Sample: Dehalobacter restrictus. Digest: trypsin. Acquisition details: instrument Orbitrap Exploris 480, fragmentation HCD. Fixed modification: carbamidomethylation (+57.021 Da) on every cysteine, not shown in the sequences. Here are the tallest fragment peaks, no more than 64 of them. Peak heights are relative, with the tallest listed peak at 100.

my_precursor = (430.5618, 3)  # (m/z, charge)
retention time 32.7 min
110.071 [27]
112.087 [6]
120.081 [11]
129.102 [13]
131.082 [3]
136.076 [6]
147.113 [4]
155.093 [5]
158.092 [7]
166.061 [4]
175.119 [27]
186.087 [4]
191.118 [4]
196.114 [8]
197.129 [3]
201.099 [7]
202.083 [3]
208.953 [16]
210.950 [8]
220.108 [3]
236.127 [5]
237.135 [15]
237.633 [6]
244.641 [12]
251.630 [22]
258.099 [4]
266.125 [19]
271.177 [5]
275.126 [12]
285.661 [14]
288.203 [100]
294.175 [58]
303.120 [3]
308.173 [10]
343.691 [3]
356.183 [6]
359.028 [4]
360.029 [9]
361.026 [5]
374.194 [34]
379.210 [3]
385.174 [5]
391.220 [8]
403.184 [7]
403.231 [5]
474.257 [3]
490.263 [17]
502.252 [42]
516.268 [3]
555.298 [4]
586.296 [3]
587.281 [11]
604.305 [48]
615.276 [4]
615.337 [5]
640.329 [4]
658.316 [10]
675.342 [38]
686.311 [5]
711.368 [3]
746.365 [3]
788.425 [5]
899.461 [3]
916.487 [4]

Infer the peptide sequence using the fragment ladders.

Precursor: m/z 430.5618; charge: 3+; neutral mass: 1288.664 Da.

The y series is read from the C-terminus and starts from water plus a proton (19.018):
y1 175.119: +156.101 = R
y2 288.203: +113.084 = L/I
y3 403.231: +115.028 = D
y4 490.263: +87.032 = S
y5 604.305: +114.042 = N
y6 675.342: +71.037 = A
y7 788.425: +113.083 = L/I
y8 916.487: +128.062 = Q
From the final y ion to the full peptide (MH+): 373.18 = residues left unassigned

b-ion ladder, read starting at the N-terminus, from a single proton (1.007):
b2 237.135: +236.128 = a gap (could be H + V, in either order)
b3 374.194: +137.059 = H
b4 502.252: +128.058 = Q
b5 615.337: +113.085 = L/I

These steps get as far as (236.128 Da)HQLANSDLR, leaving the gaps open. Leu and Ile weigh the same, so both are written L.

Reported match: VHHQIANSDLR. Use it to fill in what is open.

Gap 236.128 -> VH (236.127)
Calculated mass 1288.664 Da; observed 1288.664 Da.

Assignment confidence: 99%
Fragment assignments:
110.07 → imm. H
112.09 → imm. R-NH3
158.09 → y1-NH3
175.12 → y1
186.09 → internal AN
202.08 → internal NS
237.14 → b2
251.63 → b4(2+)
266.13 → internal HQ
271.18 → y2-NH3
275.13 → internal HH
288.20 → y2
308.17 → b5(2+)
343.69 → b6(2+)
356.18 → b3-H2O
374.19 → b3
379.21 → internal HQI
403.18 → internal HHQ
403.23 → y3
474.26 → a4
490.26 → y4
502.25 → b4
516.27 → internal HHQI
586.30 → y5-H2O
587.28 → y5-NH3
604.31 → y5
615.34 → b5
658.32 → y6-NH3
675.34 → y6
788.43 → y7
899.46 → y8-NH3
916.49 → y8